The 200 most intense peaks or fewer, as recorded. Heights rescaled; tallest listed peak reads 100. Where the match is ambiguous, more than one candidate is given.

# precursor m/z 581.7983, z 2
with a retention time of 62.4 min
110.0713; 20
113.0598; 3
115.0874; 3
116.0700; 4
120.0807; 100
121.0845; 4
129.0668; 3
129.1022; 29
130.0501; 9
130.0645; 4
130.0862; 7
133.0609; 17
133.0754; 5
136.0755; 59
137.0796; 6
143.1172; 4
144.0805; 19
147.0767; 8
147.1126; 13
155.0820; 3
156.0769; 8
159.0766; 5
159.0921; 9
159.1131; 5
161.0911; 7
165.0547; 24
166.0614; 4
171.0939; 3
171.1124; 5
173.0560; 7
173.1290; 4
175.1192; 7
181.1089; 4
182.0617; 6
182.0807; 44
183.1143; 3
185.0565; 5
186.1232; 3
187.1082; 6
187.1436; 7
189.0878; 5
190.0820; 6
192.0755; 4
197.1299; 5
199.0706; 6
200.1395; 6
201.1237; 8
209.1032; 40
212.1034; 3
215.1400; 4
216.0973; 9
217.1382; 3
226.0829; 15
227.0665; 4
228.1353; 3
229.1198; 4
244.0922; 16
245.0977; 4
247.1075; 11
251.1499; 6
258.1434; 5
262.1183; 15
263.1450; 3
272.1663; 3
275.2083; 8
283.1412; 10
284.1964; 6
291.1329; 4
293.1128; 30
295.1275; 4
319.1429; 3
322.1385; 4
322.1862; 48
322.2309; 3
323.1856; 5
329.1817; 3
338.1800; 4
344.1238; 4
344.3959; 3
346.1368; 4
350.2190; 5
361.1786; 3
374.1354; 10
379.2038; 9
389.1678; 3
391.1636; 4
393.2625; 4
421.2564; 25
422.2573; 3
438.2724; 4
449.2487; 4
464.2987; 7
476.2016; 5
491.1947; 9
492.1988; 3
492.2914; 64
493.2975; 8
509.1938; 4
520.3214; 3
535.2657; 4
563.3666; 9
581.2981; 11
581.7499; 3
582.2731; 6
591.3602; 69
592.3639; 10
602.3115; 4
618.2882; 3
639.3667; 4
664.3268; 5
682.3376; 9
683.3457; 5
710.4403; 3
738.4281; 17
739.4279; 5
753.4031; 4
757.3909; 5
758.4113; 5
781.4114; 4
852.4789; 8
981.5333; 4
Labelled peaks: y1 182.0807 | b2 209.1032 | b3 322.1862 | b4 421.2564 | b5 492.2914 | b6 591.3602 | b7 738.4281 | b8 852.4789 | y2-H2O 293.1128 | a2 181.1089 | a4 393.2625 | a5 464.2987 | a6 563.3666 | int VA-CO 143.1172 | int VA 171.1124 | int NE-CO 216.0973 | int NE-H2O 226.0829 | int NE 244.0922 | int HL 251.1499 | int FN 262.1183 | int LVA 284.1964 | int HLV 350.2190 | int FNE 391.1636 | imm. H 110.0713 | imm. F 120.0807 | imm. Y 136.0755 | imm. F 13C 121.0845 | imm. Y 13C 137.0796 | int NE 13C 245.0977 | b4 13C 422.2573 | b5 13C 493.2975 | b6 13C 592.3639 | b7 13C 739.4279
Interpretation: AHLVAVFNEY 99%
Mods: none; Elemental formula: C55H79N13O15; Calculated monoisotopic mass: 1161.5819 Da; Matched intensity: 57%; Bonds covered: 8 of 9; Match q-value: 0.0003; From protein: Annexin A11 (ANXA11, P50995); Protein positions: 389-398; Taxon: Homo sapiens; Precursor neutral mass: 1161.582 Da; Order not fixed by the main ion series: A1-H2

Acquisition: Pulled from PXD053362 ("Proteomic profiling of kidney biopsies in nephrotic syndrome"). Sample species: Homo sapiens. Kidney biopsies from children and adults with idiopathic nephrotic syndrome, classified as minimal change disease or focal segmental glomerulosclerosis across three age groups, were laser-microdissected into glomeruli and tubulointerstitium and analysed by label-free proteomics. The aim was to find proteomic patterns related to histological pattern and age. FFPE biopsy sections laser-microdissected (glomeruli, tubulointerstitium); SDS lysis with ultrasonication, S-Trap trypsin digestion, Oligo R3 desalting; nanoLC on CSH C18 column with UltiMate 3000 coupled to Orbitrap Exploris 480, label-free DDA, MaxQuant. Conditions of this sample: material: laser-microdissected kidney biopsy tissue (FFPE); clinical group: idiopathic nephrotic syndrome. Protease used: trypsin. Data were collected with HCD fragmentation on Orbitrap Exploris 480.